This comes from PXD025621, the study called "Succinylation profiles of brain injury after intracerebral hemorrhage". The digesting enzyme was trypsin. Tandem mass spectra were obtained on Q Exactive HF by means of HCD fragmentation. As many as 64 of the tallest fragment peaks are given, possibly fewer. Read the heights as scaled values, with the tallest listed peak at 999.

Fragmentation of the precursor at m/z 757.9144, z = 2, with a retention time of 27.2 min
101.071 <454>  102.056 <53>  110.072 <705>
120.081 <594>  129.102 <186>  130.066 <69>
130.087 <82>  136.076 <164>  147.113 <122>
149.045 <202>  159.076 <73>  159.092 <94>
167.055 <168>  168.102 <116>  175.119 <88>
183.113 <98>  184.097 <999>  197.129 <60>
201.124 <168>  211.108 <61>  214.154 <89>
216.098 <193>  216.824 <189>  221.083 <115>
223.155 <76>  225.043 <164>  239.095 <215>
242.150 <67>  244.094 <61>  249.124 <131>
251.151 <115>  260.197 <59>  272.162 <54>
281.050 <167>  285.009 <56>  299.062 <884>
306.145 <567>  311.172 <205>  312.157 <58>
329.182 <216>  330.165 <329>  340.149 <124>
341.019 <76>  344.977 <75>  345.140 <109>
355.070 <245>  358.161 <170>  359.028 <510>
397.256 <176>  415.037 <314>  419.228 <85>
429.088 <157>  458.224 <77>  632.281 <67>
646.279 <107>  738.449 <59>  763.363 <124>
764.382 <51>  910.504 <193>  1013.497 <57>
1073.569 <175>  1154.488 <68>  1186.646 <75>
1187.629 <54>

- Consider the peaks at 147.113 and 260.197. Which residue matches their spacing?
  Gap: 113.084 | Match: leucine or isoleucine (L/I) | Residue mass: 113.084

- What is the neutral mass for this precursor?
  Using (m/z − 1.00728) × 2, the mass is 1513.814 Da.

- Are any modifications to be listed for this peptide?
  Yes. Reportable: succinylation on K9.

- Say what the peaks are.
  y1 147.11
y2 260.20
y3 397.26
y5 738.45
y7 910.50
y8 1073.57
y9 1186.65
b2 201.12
b3 329.18
y1-H2O 129.10
y1-NH3 130.09
b2-H2O 183.11
b3-H2O 311.17
b3-NH3 312.16
Q immonium 101.07
H immonium 110.07
Y immonium 136.08

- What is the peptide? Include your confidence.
  ISQLYGDLK[+100.0160]HLK
Confidence in the match: 99%

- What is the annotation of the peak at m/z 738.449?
  The signal at m/z 738.449 is annotated y5: the last 5 residues (LKHLK), charge 1+.